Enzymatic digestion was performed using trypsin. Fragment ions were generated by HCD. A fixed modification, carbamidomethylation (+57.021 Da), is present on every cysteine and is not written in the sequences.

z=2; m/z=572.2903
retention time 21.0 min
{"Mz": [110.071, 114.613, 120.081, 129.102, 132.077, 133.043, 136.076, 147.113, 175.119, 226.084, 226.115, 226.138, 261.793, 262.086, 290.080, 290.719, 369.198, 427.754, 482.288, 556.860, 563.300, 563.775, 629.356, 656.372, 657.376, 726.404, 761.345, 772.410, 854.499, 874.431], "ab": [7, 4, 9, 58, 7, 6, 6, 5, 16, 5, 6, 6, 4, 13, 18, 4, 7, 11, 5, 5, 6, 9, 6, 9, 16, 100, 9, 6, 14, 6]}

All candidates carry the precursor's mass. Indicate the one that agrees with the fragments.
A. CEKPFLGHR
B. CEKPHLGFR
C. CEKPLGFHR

Pick A, CEKPFLGHR.

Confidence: 0.99
Peak assignments:
110.07 → imm(H)
120.08 → imm(F)
133.04 → a1+
175.12 → y1+
262.09 → a2+
290.08 → b2+
369.20 → y3+
427.75 → y7++
482.29 → y4+
563.78 → parent-NH3++
629.36 → y5+
726.40 → y6+
854.50 → y7+